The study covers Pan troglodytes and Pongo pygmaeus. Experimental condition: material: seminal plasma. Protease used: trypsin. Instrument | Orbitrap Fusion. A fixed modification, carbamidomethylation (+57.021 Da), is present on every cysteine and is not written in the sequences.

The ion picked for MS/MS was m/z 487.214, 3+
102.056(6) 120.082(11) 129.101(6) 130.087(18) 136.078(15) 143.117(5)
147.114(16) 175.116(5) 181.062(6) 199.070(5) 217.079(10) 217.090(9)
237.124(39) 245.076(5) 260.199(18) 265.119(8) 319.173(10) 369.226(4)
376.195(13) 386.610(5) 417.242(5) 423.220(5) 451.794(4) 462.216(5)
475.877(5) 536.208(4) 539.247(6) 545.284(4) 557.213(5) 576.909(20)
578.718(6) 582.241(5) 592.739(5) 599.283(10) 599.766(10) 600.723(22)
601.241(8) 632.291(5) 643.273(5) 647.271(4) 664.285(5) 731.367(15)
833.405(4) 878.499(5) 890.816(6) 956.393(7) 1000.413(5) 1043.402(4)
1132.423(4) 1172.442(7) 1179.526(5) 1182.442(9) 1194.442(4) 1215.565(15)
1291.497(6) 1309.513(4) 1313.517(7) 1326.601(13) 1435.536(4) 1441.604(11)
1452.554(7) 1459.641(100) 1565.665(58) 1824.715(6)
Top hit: DEELSCTVVELK, carrying a potassium ion in place of a proton (+37.956 Da) at an undetermined site
ID confidence: 25%
Peaks accounted for: 147.114 y1+ | 260.199 y2+ | 1215.565 y10+ | 245.076 b2+ | 1313.517 b11+ | 129.101 y1-H2O+ | 130.087 y1-NH3+ | 599.283 y10-H2O++ | 599.766 y10-NH3++ | 1326.601 y11-H2O+ | 664.285 y11-NH3++ | 1182.442 b10-H2O+ | 217.079 a2+ | 1459.641 prec+ | 102.056 immonium E